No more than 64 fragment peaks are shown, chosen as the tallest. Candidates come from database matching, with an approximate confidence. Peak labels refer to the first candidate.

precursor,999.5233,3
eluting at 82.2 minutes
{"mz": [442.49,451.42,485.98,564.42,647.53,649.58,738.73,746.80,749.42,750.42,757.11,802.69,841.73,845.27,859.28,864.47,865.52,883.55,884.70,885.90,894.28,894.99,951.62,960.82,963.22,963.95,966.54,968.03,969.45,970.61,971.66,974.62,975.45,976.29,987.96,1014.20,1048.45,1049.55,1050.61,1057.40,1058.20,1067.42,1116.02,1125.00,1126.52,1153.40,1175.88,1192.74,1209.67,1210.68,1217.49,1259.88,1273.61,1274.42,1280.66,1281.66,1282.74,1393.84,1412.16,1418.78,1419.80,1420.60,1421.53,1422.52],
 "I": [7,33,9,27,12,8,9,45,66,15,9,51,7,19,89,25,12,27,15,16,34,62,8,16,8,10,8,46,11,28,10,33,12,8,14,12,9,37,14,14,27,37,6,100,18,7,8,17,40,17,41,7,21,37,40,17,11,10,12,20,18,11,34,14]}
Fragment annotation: {"y1": 451.42, "y2": 564.42, "y4": 749.42, "y5": 864.47, "y7": 1049.55, "y8": 1209.67, "y9": 1280.66, "y10": 1393.84, "y12^2": 841.73, "y15^2": 1014.20, "y16^2": 1057.40, "y17^2": 1126.52, "y18^2": 1175.88, "b4": 647.53, "b6": 883.55, "b6^2": 442.49, "b7": 970.61, "b7^2": 485.98, "b11^2": 738.73, "b12^2": 802.69, "b13^2": 859.28, "b14^2": 894.28, "b15^2": 974.62, "b18^2": 1125.00, "b19^2": 1153.40, "b20^2": 1217.49, "b21^2": 1273.61, "b17^2 or b8": 1067.42, "y4 13C": 750.42, "b6 13C": 884.70, "b7 13C": 971.66, "y7 13C": 1050.61, "y8 13C": 1210.68, "y9 13C": 1281.66}
First choice: [TMTpro]-ALSAVHSPTFC[Carbamidomethyl]QLAC[Carbamidomethyl]GQDGQLK[TMTpro]
P(correct): 0.99
Elemental formula: C117[13C]14H212N32[15N]4O39S2 | Error: -0.8 ppm | Matched intensity: 64% | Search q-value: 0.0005 | Neutral mass: 2995.548 Da | Order not fixed by the main ion series: A1-A4, P8-F10, G16-Q17

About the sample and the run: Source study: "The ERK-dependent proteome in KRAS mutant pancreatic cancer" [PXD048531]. The sample under study is from Homo sapiens. Sample details: material: cultured cells; health: pancreatic ductal adenocarcinoma (KRAS mutant); extract: total peptides (global proteome); multiplexed conditions: SCH772984 1 uM vs vehicle (DMSO), 1 h and 24 h; fraction: 15. The proteins had been digested by trypsin. Mass spectrometer: Orbitrap Fusion Lumos. Fragmentation method: CID. Expect fragment mass errors of up to 0.5 m/z.